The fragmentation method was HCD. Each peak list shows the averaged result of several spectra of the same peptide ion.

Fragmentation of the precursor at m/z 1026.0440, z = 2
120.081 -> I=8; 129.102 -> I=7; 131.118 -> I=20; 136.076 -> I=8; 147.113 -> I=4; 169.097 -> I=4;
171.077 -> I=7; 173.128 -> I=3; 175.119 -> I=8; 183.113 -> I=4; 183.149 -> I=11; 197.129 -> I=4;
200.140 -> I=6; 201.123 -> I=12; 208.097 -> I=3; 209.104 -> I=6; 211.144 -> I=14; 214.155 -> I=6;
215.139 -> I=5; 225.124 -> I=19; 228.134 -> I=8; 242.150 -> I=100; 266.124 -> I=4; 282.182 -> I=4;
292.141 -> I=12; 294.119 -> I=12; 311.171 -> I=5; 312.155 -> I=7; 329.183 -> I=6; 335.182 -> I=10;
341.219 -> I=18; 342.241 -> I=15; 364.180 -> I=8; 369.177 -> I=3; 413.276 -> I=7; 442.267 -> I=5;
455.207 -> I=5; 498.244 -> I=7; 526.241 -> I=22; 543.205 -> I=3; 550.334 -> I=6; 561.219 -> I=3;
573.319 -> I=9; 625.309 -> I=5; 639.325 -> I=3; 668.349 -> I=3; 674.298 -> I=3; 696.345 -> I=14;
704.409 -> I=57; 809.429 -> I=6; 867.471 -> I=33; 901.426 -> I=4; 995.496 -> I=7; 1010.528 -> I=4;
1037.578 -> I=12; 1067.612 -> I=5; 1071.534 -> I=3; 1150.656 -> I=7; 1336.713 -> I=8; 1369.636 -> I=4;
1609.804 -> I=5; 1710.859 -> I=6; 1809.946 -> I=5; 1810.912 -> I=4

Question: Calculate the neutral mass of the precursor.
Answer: Subtract 1.00728 from the m/z and multiply the result by 2: 2050.073 Da.

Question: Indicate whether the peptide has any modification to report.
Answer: No, none.

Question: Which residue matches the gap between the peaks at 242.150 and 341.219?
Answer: Subtraction gives 99.069, which matches the residue mass of valine (V) (99.068).

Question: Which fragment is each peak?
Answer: y3+ at 342.24, y4+ at 413.28, y5+ at 550.33, y7+ at 704.41, y8+ at 867.47, y10+ at 1037.58, y11+ at 1150.66, y13+ at 1336.71, y16+ at 1609.80, y17+ at 1710.86, y18+ at 1809.95, b2+ at 242.15, b3+ at 341.22, b4+ at 442.27, b9+ at 901.43, b11+ at 1071.53, b2-NH3+ at 225.12, a2+ at 214.16, internal-AP at 169.10, internal-VT-CO at 173.13, internal-VT-H2O at 183.11, internal-PL-CO at 183.15, internal-QV-CO at 200.14, internal-VT at 201.12, internal-HA at 209.10, internal-PL at 211.14, internal-QV at 228.13, internal-GHA at 266.12, internal-APL at 282.18, internal-PGH at 292.14, internal-QVT-H2O at 311.17, internal-QVT at 329.18, internal-YPGH at 455.21, internal-PGHAPL at 573.32, imm(Y) at 136.08

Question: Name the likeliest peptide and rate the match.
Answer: IQVTGSEGELGIYPGHAPLL
How sure: very strong